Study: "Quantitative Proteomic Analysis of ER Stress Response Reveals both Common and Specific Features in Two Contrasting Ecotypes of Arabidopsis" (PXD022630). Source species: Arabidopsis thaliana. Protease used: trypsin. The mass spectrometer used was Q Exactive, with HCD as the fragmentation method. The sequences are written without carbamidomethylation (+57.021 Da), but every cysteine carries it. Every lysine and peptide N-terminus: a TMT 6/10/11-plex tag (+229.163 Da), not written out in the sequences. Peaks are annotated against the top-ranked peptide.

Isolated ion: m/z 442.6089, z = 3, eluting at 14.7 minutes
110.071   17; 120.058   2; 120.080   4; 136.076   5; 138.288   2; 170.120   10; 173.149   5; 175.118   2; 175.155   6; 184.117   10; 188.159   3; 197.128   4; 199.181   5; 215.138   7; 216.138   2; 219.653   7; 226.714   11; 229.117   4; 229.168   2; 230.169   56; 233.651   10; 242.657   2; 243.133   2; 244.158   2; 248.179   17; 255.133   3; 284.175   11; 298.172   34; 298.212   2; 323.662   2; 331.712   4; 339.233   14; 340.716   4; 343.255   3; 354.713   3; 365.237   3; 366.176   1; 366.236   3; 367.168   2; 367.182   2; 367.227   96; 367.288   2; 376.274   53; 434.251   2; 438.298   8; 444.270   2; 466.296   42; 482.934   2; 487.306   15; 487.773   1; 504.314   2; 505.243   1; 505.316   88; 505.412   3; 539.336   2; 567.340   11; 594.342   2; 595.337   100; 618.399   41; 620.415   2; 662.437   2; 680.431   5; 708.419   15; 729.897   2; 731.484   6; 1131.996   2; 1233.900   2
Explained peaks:
ion	m/z
b3	595.337
b1	367.227
y2	505.316
whole tag	230.169
y1	376.274
b2	466.296
y3	618.399
b3 2+	298.172
Imm-H	110.071
y2-H2O	487.306
b4	708.419
a1	339.233
a3	567.340
b2 2+	233.651
b1 2+	184.117
a2	438.298
EI-CO internal	215.138
y4	731.484
a4	680.431
VE internal	229.117
b4 2+	354.713
EI internal	243.133
y2-H2O 2+	244.158
EI-CO internal isotope	216.138
Top candidate: HVEIIEK
Posterior probability: 99%
Chemical formula: C55[13C]8H106N12[15N]2O16; Calculated mass: 1324.8120 Da; Precursor mass error: -5.4 ppm; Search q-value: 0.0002; Precursor neutral mass: 1324.805 Da